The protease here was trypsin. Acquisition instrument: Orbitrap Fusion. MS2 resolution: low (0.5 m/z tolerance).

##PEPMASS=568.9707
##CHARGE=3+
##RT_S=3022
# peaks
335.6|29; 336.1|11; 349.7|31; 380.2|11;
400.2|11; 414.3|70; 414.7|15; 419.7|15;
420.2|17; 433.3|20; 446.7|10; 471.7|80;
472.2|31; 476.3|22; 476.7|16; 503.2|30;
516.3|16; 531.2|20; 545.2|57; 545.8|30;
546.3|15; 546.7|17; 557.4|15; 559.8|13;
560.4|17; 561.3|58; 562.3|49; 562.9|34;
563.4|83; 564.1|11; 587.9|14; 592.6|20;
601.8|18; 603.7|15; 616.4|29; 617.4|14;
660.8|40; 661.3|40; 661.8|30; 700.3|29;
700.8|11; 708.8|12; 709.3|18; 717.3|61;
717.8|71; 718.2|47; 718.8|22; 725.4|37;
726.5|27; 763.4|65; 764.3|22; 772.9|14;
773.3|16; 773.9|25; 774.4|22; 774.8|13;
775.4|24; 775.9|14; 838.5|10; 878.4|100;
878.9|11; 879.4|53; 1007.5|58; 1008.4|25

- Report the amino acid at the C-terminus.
  R, arginine.

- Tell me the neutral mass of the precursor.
  Computed: 1703.890 Da. Method: (m/z − 1.00728) × 3.

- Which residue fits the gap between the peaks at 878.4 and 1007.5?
  That is a gap of 129.1, so it matches glutamate (E) (residue mass 129.0).

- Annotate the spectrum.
  503.2: y4, 616.4: y5, 763.4: y6, 878.4: y7, 1007.5: y8, 433.3: b1, 561.3: b2, 349.7: b3++, 414.3: b4++, 471.7: b5++, 545.2: b6++, 601.8: b7++, 709.3: b9++, 562.9: parent-H2O+++, 617.4: y5 isotope, 764.3: y6 isotope, 1008.4: y8 isotope

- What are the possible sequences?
  [+304.2071]-QQHEDFINTIR
Chance of being right: 99%
Could also be: none close

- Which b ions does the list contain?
  b1, b2, b3, b4, b5, b6, b7 and b9.

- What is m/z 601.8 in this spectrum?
  The signal at m/z 601.8 is annotated b7++: the first 7 residues (QQHEDFI), charge 2+.

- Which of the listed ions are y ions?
  y4, y5, y6, y7 and y8.